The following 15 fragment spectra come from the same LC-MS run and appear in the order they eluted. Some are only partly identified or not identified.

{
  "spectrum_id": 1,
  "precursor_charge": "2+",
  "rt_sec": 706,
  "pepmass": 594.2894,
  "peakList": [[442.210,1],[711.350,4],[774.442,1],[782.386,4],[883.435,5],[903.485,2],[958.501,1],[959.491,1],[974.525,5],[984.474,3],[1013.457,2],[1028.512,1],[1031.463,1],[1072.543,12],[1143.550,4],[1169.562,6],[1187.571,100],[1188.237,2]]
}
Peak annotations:
442.210 → b5-H2O
711.350 → y5-NH3
782.386 → y6-NH3
883.435 → y7-NH3
984.474 → y8-NH3
1013.457 → b9
1072.543 → y9
1187.571 → prec
Shortlist:
1) DATTASRFYR - 60%

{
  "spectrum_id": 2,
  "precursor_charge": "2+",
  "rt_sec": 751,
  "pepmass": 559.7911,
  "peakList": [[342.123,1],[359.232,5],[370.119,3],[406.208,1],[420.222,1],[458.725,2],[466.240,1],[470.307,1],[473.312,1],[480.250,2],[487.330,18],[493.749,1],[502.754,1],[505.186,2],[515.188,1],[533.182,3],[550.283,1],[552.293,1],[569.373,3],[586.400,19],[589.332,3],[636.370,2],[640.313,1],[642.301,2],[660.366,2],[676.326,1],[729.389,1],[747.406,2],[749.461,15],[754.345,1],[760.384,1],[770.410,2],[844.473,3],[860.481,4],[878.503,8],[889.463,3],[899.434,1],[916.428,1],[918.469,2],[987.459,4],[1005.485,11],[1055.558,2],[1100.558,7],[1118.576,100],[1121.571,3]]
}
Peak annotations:
342.123 → a3
359.232 → y3
370.119 → b3
458.725 → b7 2+
470.307 → y4-NH3
487.330 → y4
505.186 → a4
533.182 → b4
569.373 → y5-NH3
586.400 → y5
749.461 → y6
860.481 → y7-H2O
878.503 → y7
899.434 → b7-NH3
916.428 → b7
987.459 → b8
1118.576 → prec
Shortlist:
1) [-17.0265]-QEEYVKRAL - 99%

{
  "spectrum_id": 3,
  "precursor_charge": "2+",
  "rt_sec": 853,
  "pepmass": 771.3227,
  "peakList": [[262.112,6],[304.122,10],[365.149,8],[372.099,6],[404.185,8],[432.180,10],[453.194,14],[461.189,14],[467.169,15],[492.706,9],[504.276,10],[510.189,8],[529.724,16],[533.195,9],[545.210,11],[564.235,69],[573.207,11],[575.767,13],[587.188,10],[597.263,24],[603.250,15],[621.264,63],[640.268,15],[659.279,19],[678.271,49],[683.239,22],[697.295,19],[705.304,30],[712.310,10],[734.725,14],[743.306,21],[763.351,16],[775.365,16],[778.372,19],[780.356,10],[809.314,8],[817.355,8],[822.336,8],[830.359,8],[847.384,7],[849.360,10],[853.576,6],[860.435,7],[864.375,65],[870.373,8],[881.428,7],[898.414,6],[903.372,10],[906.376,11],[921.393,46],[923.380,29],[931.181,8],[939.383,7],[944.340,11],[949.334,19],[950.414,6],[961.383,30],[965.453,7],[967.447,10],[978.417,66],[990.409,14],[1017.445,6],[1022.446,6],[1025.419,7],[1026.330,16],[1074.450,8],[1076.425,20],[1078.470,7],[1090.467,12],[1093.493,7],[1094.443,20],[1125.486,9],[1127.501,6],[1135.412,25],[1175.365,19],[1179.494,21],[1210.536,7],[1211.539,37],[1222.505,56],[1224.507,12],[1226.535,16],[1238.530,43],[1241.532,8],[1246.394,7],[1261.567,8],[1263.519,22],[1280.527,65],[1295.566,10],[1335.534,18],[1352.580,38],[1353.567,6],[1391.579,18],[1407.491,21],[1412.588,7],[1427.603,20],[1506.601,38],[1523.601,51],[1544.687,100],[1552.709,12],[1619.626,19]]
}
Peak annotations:
262.112 → b2
304.122 → y4
432.180 → int PYGGG
461.189 → b9 2+
467.169 → y5
529.724 → b11-NH3 2+
564.235 → y6
603.250 → y13-H2O 2+
621.264 → y7
678.271 → y8
705.304 → b15 2+
809.314 → y9
864.375 → b8
903.372 → b9-H2O
921.393 → b9
923.380 → y10
950.414 → a10
961.383 → b10-NH3
978.417 → b10
1210.536 → a12
1238.530 → b12
1263.519 → y14-NH3
1280.527 → y14
1295.566 → b13
1335.534 → b14-NH3
1352.580 → b14
1353.567 → b14 isotope
1391.579 → b15-H2O
1427.603 → y15
Shortlist:
1) NFGGSRNMGGPYGGGN - 99%

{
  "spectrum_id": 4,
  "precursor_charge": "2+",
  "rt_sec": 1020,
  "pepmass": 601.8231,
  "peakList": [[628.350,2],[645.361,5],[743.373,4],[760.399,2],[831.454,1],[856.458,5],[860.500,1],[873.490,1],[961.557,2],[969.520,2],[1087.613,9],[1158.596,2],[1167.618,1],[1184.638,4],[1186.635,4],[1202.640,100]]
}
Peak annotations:
628.350 → y5-NH3
645.361 → y5
743.373 → y6-NH3
760.399 → y6
856.458 → y7-NH3
873.490 → y7
969.520 → y8-NH3
1087.613 → y9
1202.640 → prec
Shortlist:
1) DTILDVRSQR - 90%
2) DITIYHLIQS - 5%
Another sequence also explains some of the peaks.

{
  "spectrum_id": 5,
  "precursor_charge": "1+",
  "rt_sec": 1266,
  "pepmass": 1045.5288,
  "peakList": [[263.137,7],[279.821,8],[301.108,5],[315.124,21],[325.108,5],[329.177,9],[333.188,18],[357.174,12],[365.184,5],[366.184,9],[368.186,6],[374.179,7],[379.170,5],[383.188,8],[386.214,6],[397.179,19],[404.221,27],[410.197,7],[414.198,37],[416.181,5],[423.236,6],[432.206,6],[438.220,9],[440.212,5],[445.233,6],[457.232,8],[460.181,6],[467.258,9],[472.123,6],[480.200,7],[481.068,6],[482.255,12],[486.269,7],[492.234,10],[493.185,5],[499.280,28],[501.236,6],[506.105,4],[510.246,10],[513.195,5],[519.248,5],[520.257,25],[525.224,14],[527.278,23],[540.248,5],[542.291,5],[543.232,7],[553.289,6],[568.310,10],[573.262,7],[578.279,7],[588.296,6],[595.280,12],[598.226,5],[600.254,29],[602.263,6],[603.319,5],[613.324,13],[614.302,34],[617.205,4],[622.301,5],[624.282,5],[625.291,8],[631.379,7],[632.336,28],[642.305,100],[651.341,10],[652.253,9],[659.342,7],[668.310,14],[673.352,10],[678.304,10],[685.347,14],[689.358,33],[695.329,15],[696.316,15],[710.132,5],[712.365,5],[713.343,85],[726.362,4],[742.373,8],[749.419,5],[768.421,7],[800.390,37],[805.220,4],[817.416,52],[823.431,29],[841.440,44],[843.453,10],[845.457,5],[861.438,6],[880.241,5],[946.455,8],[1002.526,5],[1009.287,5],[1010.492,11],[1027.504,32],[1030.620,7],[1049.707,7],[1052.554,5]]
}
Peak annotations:
315.124 → int EQG
329.177 → a3
333.188 → y2
357.174 → b3
386.214 → y3-H2O
414.198 → b4
499.280 → a5
501.236 → y4-H2O
519.248 → y4
527.278 → b5
614.302 → a6
632.336 → y5
642.305 → b6
685.347 → a7
689.358 → y6
695.329 → b7-H2O
696.316 → b7-NH3
713.343 → b7
800.390 → y7-NH3
817.416 → y7
823.431 → b8-H2O
841.440 → b8
946.455 → y8
1027.504 → prec-H2O
Shortlist:
1) VEQGIDAKW - 99%

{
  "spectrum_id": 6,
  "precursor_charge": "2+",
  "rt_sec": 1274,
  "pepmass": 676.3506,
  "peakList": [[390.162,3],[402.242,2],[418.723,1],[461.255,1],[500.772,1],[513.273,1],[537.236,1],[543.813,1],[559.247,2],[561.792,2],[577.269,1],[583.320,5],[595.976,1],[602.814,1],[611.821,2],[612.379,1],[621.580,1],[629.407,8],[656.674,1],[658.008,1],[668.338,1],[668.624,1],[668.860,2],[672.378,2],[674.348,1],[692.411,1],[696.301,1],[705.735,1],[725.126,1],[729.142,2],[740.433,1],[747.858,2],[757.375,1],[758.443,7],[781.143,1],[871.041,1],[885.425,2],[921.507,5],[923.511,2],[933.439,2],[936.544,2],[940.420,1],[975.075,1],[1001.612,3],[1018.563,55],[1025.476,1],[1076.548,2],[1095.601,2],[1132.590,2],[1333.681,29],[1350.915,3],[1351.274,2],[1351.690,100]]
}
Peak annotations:
390.162 → int PYE
402.242 → y3
461.255 → y7 2+
500.772 → y8-H2O 2+
537.236 → int FPYE
583.320 → y9 2+
602.814 → y10-H2O 2+
611.821 → y10 2+
612.379 → y5-NH3
629.407 → y5
740.433 → y6-H2O
758.443 → y6
921.507 → y7
933.439 → b8-NH3
1018.563 → y8
1351.690 → prec
Shortlist:
1) EGFPYEKVVQR - 99%

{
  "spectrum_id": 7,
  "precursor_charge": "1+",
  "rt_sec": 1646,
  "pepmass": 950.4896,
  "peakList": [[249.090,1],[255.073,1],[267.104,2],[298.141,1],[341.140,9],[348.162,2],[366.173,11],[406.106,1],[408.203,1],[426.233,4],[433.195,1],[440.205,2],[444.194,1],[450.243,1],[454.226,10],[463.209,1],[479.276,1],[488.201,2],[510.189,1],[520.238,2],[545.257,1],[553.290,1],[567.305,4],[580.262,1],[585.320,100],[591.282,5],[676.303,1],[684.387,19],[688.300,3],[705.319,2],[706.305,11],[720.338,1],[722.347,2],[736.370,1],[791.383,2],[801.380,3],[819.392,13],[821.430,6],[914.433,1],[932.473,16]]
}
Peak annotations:
267.104 → b2
341.140 → int PGAD
366.173 → b3
454.226 → int PGADI
520.238 → b5
567.305 → y6-H2O
585.320 → y6
591.282 → b6
684.387 → y7
688.300 → b7-H2O
706.305 → b7
801.380 → b8-H2O
819.392 → b8
821.430 → y8
932.473 → prec-H2O
Shortlist:
1) EHVPGADIL - 99%

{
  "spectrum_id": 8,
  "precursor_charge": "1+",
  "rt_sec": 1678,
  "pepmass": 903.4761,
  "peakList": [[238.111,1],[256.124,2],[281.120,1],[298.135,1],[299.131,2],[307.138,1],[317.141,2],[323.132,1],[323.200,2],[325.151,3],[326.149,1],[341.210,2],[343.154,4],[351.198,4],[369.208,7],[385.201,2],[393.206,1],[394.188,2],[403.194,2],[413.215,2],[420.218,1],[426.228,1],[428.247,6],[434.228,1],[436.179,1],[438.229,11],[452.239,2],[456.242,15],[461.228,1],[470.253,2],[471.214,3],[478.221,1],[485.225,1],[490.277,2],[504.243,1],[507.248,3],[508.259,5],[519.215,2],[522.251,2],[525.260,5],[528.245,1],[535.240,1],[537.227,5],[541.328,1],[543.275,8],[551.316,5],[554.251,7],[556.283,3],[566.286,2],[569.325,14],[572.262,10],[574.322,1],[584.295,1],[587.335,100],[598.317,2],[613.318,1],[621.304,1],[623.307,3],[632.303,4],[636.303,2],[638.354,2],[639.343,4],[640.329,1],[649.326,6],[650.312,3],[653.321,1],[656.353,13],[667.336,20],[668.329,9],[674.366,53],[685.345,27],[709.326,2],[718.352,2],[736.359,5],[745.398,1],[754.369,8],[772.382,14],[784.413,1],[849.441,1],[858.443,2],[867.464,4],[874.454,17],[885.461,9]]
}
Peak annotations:
256.124 → int PGT
317.141 → b3
343.154 → int SPGT
369.208 → int PGTL
456.242 → int PGTLS
471.214 → b5
490.277 → y5
554.251 → b6-H2O
569.325 → y6-H2O
572.262 → b6
587.335 → y6
656.353 → y7-H2O
667.336 → b7-H2O
668.329 → b7-H2O isotope
674.366 → y7
685.345 → b7
754.369 → b8-H2O
772.382 → b8
784.413 → y8-H2O
885.461 → prec-H2O
Shortlist:
1) TQSPGTLSL - 99%

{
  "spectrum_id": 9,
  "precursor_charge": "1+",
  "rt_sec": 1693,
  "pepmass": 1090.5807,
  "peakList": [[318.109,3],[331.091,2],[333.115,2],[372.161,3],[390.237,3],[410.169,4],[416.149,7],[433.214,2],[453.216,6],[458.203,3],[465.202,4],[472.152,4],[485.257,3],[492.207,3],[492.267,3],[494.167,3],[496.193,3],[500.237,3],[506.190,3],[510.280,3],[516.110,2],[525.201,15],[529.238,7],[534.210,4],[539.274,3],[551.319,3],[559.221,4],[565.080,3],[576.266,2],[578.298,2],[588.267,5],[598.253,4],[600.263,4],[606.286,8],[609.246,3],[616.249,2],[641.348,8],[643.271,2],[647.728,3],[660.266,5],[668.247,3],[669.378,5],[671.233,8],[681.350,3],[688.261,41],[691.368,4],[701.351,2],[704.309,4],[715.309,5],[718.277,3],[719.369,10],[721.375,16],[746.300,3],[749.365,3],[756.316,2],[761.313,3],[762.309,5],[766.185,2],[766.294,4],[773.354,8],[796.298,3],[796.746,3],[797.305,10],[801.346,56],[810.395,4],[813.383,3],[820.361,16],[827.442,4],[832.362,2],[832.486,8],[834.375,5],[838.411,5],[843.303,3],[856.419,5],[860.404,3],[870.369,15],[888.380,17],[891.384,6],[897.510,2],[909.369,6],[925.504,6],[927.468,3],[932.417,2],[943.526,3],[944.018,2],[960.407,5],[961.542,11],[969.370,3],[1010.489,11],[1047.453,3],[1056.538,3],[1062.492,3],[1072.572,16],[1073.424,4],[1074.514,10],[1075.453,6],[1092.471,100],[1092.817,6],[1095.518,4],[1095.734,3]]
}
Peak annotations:
485.257 → b4
641.348 → b5
681.350 → b6-NH3
832.486 → y7
897.510 → a8
925.504 → b8
943.526 → y8-H2O
961.542 → y8
1072.572 → prec-H2O
Shortlist:
1) EEIIRGQVF - 90%

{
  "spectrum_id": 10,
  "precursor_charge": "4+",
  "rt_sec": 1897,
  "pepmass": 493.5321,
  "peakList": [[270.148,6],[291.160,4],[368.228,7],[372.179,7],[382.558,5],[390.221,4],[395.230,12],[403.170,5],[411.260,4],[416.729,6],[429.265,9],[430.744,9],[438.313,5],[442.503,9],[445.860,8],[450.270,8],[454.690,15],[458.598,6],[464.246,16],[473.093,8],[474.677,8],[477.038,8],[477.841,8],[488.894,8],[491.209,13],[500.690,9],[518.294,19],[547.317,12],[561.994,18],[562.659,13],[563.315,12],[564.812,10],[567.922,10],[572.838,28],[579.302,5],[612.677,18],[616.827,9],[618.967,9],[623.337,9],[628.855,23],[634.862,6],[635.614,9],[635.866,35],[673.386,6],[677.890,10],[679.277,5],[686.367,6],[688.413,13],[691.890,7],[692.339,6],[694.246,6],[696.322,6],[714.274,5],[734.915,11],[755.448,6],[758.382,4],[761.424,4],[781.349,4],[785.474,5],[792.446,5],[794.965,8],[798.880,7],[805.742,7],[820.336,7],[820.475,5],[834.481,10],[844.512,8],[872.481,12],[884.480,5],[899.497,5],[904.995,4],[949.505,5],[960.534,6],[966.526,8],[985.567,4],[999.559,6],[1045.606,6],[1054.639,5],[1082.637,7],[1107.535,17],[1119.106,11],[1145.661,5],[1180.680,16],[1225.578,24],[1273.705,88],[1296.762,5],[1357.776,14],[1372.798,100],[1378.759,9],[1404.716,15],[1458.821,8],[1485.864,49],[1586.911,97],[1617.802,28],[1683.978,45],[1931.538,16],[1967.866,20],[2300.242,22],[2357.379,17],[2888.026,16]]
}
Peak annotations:
270.148 → b3-H2O
291.160 → y3
390.221 → y4
411.260 → int PTLV
561.994 → y16 3+
572.838 → y11 2+
628.855 → y12-NH3 2+
677.890 → y13-H2O 2+
688.413 → y7
734.915 → y14-NH3 2+
785.474 → y8-NH3
884.480 → y17-NH3 2+
1045.606 → y10
1273.705 → y12
1372.798 → y13
1378.759 → b13-H2O
1485.864 → y14
1586.911 → y15
1683.978 → y16
Shortlist:
1) VSTPTLVEVSRNLGKVGSK - 99%

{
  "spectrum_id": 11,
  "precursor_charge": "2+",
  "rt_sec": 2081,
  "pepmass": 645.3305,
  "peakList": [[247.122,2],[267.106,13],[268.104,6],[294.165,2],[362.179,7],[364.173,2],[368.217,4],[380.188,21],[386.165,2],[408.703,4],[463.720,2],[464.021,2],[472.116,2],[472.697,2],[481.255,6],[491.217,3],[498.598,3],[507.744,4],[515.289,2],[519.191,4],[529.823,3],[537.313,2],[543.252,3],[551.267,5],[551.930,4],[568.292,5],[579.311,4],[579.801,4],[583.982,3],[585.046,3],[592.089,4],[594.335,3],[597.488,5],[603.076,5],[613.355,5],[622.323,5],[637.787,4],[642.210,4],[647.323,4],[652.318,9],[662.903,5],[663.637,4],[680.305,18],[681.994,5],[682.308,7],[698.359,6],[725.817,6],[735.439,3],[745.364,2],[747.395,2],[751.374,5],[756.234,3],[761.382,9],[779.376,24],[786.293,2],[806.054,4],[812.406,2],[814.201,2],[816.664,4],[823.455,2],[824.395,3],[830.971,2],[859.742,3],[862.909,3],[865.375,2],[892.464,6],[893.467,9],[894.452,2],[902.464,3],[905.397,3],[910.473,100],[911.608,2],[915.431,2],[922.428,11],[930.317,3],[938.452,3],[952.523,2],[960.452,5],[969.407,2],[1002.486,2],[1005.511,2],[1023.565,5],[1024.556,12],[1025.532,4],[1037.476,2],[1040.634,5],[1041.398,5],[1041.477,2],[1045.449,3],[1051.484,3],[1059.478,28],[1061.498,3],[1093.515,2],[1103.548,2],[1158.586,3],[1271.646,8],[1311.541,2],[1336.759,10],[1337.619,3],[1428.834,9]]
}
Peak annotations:
267.106 → b2
362.179 → b3-H2O
368.217 → y3
380.188 → b3
481.255 → int PFHV
515.289 → y4
543.252 → int PNSPF
579.801 → b10 2+
680.305 → int PNSPFH
892.464 → y8-H2O
893.467 → y8-NH3
905.397 → b8-NH3
910.473 → y8
922.428 → b8
1005.511 → y9-H2O
1023.565 → y9
1041.477 → b9-H2O
1059.478 → b9
1158.586 → b10
Shortlist:
1) EHIPNSPFHVL - 99%

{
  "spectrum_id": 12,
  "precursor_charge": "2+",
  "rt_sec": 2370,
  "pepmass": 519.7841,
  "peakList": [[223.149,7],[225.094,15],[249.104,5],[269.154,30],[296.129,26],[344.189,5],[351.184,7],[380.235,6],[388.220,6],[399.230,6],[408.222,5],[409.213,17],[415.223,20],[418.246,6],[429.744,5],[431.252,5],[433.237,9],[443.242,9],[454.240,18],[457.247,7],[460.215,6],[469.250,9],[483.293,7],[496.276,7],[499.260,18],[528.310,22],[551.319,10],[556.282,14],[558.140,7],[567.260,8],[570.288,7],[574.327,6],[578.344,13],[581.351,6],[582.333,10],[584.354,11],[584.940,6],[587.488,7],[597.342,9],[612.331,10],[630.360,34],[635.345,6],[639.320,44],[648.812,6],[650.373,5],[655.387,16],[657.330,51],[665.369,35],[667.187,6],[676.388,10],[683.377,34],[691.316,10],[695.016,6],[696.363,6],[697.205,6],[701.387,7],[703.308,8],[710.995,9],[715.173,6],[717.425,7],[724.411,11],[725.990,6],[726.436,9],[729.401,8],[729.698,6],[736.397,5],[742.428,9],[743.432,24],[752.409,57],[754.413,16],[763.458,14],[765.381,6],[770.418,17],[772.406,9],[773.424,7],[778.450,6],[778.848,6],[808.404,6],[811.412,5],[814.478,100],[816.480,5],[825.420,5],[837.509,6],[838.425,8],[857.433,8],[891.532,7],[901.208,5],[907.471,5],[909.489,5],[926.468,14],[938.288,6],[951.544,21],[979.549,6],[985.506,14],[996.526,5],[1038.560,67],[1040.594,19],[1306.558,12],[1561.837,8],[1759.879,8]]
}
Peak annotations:
225.094 → b2
269.154 → y2
296.129 → b3
409.213 → b4
433.237 → int AIFT
454.240 → b8 2+
469.250 → int HAIF
483.293 → y4
499.260 → int FTIH
556.282 → b5
612.331 → y5-H2O
630.360 → y5
639.320 → b6-H2O
657.330 → b6
742.428 → a7
743.432 → y6
752.409 → b7-H2O
770.418 → b7
814.478 → y7
907.471 → b8
951.544 → y8
1038.560 → prec
Shortlist:
1) SHAIFTIHL - 99%

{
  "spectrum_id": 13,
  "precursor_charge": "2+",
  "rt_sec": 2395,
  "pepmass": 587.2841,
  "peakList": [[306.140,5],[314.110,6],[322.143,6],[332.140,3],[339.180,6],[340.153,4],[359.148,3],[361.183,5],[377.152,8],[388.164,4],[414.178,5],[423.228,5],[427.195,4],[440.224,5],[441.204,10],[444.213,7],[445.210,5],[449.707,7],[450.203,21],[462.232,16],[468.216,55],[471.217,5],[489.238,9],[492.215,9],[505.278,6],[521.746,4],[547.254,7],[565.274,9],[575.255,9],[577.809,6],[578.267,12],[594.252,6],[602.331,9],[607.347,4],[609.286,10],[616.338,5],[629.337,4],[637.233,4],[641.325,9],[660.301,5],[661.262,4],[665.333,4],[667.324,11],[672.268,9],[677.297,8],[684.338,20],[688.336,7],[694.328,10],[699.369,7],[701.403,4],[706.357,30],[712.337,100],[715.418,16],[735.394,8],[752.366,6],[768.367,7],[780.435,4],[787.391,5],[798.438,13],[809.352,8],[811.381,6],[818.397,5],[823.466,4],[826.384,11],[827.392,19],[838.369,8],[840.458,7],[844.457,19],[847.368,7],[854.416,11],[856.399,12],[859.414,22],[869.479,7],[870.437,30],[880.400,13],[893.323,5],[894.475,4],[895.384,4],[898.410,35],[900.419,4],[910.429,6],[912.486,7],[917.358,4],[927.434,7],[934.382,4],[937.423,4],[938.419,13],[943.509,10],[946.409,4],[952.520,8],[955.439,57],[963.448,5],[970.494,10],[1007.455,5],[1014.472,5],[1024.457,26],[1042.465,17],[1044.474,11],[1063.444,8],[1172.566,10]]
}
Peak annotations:
322.143 → b3-H2O
340.153 → b3
440.224 → a4
441.204 → b7-NH3 2+
444.213 → y4-H2O
449.707 → b7 2+
450.203 → b4-H2O
462.232 → y4
468.216 → b4
521.746 → b9 2+
547.254 → b5-H2O
565.274 → b5
575.255 → int PFWGS
578.267 → prec-H2O 2+
609.286 → y5
684.338 → a6
688.336 → y6-H2O
694.328 → b6-H2O
706.357 → y6
712.337 → b6
880.400 → b7-H2O
898.410 → b7
927.434 → a8
937.423 → b8-H2O
938.419 → b8-NH3
955.439 → b8
1014.472 → a9
1024.457 → b9-H2O
1042.465 → b9
Shortlist:
1) THTQPFWGSL - 99%

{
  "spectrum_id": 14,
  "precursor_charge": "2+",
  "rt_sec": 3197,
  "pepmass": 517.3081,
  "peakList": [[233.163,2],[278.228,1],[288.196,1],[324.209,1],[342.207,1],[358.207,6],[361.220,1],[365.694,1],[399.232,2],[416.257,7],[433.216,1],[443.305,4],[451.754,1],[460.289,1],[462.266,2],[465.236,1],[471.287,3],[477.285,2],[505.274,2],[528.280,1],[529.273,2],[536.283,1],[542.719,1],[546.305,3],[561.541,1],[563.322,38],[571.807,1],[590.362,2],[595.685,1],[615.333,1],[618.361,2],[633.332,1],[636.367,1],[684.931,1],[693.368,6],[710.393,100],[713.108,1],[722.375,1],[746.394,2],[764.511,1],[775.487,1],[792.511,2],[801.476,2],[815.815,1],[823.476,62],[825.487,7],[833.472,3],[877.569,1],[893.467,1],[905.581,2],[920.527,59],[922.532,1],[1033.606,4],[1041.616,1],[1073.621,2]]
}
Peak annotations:
288.196 → y2
342.207 → y3-NH3
358.207 → int PIF
399.232 → y4-NH3
416.257 → y4
471.287 → b4
505.274 → int PIFF
546.305 → y5-NH3
563.322 → y5
590.362 → a5
618.361 → b5
633.332 → int PIFFGA
693.368 → y6-NH3
710.393 → y6
823.476 → y7
920.527 → y8
1033.606 → prec
Shortlist:
1) LPIFFGALR - 99%

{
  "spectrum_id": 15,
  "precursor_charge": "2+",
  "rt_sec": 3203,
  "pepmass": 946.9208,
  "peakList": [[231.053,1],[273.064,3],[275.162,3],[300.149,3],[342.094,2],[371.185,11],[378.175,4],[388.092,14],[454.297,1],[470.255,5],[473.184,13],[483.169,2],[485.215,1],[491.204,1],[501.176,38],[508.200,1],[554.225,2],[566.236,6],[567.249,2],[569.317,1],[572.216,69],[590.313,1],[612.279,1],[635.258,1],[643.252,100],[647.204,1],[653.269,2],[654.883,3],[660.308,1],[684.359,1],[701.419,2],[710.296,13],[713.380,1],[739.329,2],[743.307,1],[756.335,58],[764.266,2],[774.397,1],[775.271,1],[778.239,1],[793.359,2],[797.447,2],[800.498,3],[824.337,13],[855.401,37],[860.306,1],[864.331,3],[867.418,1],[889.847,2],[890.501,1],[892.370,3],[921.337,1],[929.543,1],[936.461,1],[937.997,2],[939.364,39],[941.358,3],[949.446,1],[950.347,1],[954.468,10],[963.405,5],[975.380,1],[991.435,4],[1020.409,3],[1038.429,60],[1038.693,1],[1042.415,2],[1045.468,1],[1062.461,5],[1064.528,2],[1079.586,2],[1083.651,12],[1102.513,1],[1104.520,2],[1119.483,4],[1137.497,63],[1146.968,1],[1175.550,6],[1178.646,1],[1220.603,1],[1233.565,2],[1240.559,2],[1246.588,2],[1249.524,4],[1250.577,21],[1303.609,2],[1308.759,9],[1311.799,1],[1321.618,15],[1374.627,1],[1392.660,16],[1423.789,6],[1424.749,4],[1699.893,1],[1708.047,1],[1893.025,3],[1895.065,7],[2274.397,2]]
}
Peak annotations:
273.064 → b2
275.162 → y3
300.149 → int DIA
371.185 → int DIAA
378.175 → y4
388.092 → b3
473.184 → a4
483.169 → b4-H2O
501.176 → b4
566.236 → y6
567.249 → y6 isotope
572.216 → b5
635.258 → y7-H2O
643.252 → b6
653.269 → y7
710.296 → y8
756.335 → b7
824.337 → y9
855.401 → b8
921.337 → y10-H2O
936.461 → b9-H2O
939.364 → y10
954.468 → b9
1020.409 → y11-H2O
1038.429 → y11
1119.483 → y12-H2O
1137.497 → y12
1233.565 → y13-NH3
1240.559 → b12
1250.577 → y13
1303.609 → y14-H2O
1321.618 → y14
1374.627 → y15-H2O
1392.660 → y15
Shortlist:
1) [+42.0106]-DDDIAALVVDNGSGMCKAG - 99%

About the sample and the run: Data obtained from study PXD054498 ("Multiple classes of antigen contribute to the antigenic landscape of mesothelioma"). This one is from Homo sapiens. Recorded for this sample: material: pleural effusion cells; clinical group: epithelioid malignant pleural mesothelioma; extract: HLA class I peptides (W6/32 immunoprecipitation). Undigested sample; no protease applied. Spectra from Bruker Daltonics timsTOF series.